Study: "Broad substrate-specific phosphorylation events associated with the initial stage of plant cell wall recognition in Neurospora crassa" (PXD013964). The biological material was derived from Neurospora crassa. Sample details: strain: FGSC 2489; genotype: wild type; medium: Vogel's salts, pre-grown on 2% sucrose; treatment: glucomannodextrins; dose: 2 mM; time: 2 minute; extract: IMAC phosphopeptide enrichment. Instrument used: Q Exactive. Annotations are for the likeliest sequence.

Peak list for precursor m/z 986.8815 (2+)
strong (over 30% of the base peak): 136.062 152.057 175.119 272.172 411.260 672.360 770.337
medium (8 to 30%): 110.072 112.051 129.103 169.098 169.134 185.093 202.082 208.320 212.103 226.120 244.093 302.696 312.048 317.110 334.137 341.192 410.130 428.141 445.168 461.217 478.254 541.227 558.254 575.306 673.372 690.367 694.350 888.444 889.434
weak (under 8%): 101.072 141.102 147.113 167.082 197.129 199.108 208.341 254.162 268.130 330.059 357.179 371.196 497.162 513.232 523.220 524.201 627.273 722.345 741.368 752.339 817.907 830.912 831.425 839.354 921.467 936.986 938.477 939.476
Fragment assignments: 175.119 [y1], 272.172 [y2], 770.337 [y6], 202.082 [b2], 317.110 [b3], 445.168 [b4], 558.254 [b5], 254.162 [y2-H2O], 341.192 [y3-H3PO4], 478.254 [y4-H3PO4], 575.306 [y5-H3PO4], 672.360 [y6-H3PO4], 839.354 [y7-H3PO4], 428.141 [b4-NH3], 541.227 [b5-NH3], 199.108 [PT internal], 244.093 [DQ internal], 357.179 [DQL internal], 101.072 [immonium Q], 110.072 [immonium H], 673.372 [y6-H3PO4 isotope]
Plausible peptides:
#1 SNDQLLS(ph)PTS(ph)PPHS(ph)PR 85%
#2 SNDQLLSPT(ph)S(ph)PPHS(ph)PR 10%
The peaks do not settle the modification site.
Modified residues: phosphorylation on S7, phosphorylation on S10 and phosphorylation on S14
Mass error: -2.3 ppm
Explained intensity: 49%
Bonds covered: 7 of 15